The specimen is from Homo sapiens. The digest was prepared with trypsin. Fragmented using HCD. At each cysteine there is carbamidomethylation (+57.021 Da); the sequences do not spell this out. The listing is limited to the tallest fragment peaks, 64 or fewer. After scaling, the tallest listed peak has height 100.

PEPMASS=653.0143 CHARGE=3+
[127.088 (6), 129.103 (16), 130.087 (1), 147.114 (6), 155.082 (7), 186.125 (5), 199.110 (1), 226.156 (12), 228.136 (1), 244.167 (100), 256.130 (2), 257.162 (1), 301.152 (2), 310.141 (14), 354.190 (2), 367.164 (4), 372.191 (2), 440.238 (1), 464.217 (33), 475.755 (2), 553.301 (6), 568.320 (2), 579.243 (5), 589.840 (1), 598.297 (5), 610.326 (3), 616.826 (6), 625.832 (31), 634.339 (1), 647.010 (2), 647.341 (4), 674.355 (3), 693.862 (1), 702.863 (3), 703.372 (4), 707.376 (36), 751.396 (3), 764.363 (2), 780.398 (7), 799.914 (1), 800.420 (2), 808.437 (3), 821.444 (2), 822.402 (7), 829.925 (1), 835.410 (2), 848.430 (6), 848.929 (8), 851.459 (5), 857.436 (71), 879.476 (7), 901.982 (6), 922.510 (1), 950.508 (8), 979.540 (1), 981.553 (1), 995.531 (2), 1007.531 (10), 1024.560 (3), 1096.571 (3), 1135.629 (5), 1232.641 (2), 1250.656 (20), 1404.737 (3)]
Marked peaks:
m/z 127.09: a_2+
m/z 129.10: y_1-H2O+
m/z 130.09: y_1-NH3+
m/z 147.11: y_1+
m/z 155.08: b_2+
m/z 186.13: internal GK
m/z 199.11: internal PT
m/z 226.16: y_2-H2O+
m/z 228.14: a_3+
m/z 244.17: y_2+
m/z 256.13: b_3+
m/z 257.16: internal AGK
m/z 301.15: internal GKD
m/z 310.14: internal PPD
m/z 354.19: y_7++
m/z 367.16: internal DPGP
m/z 372.19: internal AGKD
m/z 440.24: b_9++
m/z 464.22: internal PGPPD
m/z 475.76: b_10++
m/z 553.30: y_5+
m/z 568.32: b_12++
m/z 598.30: b_6+
m/z 610.33: y_6+
m/z 616.83: b_13-H2O++
m/z 625.83: b_13++
m/z 647.01: prec-H2O+++
m/z 647.34: prec-NH3+++
m/z 674.36: b_14++
m/z 693.86: b_15-H2O++
m/z 702.86: b_15++
m/z 707.38: y_7+
m/z 751.40: b_16++
m/z 799.91: b_17++
m/z 800.42: b_17++ iso1
m/z 808.44: b_8+
m/z 822.40: y_8+
m/z 848.43: b_18-H2O++
m/z 848.93: b_18-NH3++
m/z 851.46: y_17++
m/z 857.44: b_18++
m/z 879.48: b_9+
m/z 901.98: y_18++
m/z 922.51: a_10+
m/z 950.51: b_10+
m/z 979.54: a_11+
m/z 1007.53: b_11+
m/z 1135.63: b_12+
m/z 1232.64: b_13-H2O+
m/z 1250.66: b_13+
m/z 1404.74: b_15+
Top candidate: GPTGERPLAAGKDPGPPDPK
Probability: 0.99
Modifications: none | Formula: C85H137N25O28 | Bonds covered: 15 of 19 | From protein: Myosin light chain kinase 2, skeletal/cardiac muscle (MYLK2, Q9H1R3) | Protein's organism: Homo sapiens